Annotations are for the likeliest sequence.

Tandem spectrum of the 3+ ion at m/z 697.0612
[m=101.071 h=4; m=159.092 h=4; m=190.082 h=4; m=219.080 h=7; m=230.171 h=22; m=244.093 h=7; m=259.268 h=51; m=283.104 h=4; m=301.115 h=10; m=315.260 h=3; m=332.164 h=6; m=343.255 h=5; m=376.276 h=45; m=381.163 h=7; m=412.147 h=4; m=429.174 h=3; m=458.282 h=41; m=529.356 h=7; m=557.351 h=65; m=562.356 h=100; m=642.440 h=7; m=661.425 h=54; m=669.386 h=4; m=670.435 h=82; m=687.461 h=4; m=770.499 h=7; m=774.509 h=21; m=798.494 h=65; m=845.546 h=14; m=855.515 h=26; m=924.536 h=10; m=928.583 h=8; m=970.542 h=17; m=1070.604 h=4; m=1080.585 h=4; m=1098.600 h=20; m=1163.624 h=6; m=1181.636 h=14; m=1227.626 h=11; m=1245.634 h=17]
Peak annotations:
ion	m/z
y1+ +K[+229.1629]	376.28
y2+ +W	562.36
y3+ +V	661.43
y4+ +L	774.51
y5+ +A	845.55
b1+ +[+229.1629]-I	343.26
b2+ +D	458.28
b3+ +V	557.35
b4+ +I	670.44
b5+ +Q	798.49
b6+ +G	855.52
y6-CH4SO+	928.58
b8-NH3+	1080.59
b9-NH3+	1227.63
a1+	315.26
a3+	529.36
a4+	642.44
a5+	770.50
M[+15.9949]A internal	219.08
M[+15.9949]AL internal	332.16
immonium Q	101.07
immonium W	159.09
cleaved tag	230.17
Top hit: [+229.1629]-IDVIQGNQM[+15.9949]ALVWK[+229.1629]
Match probability: 90%
Lower-ranked matches: none found
Molecular formula: C89[13C]8H159N21[15N]2O25S
Matched intensity: 77%
Bonds covered: 11 of 13
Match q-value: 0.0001
Protein: Spore coat protein I (cotI, O34656)
Residues: 48-61
Organism: Bacillus subtilis
Residues the ladder does not order: N7-M9

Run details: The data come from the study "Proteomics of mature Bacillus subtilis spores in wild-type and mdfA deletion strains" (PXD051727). Organism of origin: Bacillus subtilis PY79. Conditions of this sample: strain: PY79; material: mature spores; extract: high pH reversed-phase peptide fraction; fraction: 5. Peptides were produced with trypsin as the protease. Acquired on Orbitrap Fusion.